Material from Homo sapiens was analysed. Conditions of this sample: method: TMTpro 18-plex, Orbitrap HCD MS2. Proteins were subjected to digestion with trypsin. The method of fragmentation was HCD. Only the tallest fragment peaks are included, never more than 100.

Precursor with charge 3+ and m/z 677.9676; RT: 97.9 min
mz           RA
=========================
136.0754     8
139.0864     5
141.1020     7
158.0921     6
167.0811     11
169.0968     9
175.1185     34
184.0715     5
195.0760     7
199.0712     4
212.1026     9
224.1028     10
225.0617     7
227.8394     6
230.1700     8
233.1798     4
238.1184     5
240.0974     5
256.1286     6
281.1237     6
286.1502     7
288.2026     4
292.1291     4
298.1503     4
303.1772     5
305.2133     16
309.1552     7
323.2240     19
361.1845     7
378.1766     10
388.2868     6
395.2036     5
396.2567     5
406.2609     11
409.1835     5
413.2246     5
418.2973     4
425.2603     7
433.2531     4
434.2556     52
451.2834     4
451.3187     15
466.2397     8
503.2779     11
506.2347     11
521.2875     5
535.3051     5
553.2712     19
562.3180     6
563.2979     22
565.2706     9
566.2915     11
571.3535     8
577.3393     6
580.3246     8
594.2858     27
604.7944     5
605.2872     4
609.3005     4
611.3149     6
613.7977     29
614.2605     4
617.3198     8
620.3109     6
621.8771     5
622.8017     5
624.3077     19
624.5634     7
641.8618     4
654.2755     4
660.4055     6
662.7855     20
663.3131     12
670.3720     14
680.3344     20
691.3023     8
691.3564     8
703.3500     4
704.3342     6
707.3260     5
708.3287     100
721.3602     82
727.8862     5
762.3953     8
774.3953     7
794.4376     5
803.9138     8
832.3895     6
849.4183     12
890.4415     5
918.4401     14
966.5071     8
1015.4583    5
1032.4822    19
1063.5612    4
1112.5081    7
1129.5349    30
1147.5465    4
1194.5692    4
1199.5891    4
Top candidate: [TMTpro]-EC[Carbamidomethyl]NPPNS[Phospho]QPASYQR (0.99)
Molecular formula: C75[13C]7H128N23[15N]2O31PS | Mass error: -1.6 ppm | Protein match: Peptidyl-prolyl cis-trans isomerase G (PPIG, Q13427) | Taxon: Homo sapiens | Observed mass: 2030.881 Da
Fragment annotation:
* 136.0754 = Y immonium
* 141.1020 = internal PA-28
* 158.0921 = y1-17
* 169.0968 = internal PA
* 175.1185 = y1
* 212.1026 = internal NP
* 238.1184 = internal PAS-18
* 256.1286 = internal PAS
* 286.1502 = y2-17
* 292.1291 = internal YQ
* 303.1772 = y2
* 305.2133 = cleaved tag
* 309.1552 = internal NPP
* 361.1845 = y6^2
* 406.2609 = a1
* 434.2556 = b1
* 466.2397 = y3
* 553.2712 = y4
* 565.2706 = y10-98^2
* 566.2915 = a2
* 594.2858 = b2
* 613.7977 = y11-98^2
* 614.2605 = y10^2
* 624.3077 = y5
* 654.2755 = y11-17^2
* 662.7855 = y11^2
* 680.3344 = a3
* 691.3023 = b3-17
* 703.3500 = y6-18
* 704.3342 = y6-17
* 708.3287 = b3
* 721.3602 = y6
* 832.3895 = y7-17
* 849.4183 = y7
* 918.4401 = y8-98
* 1032.4822 = y9-98
* 1129.5349 = y10-98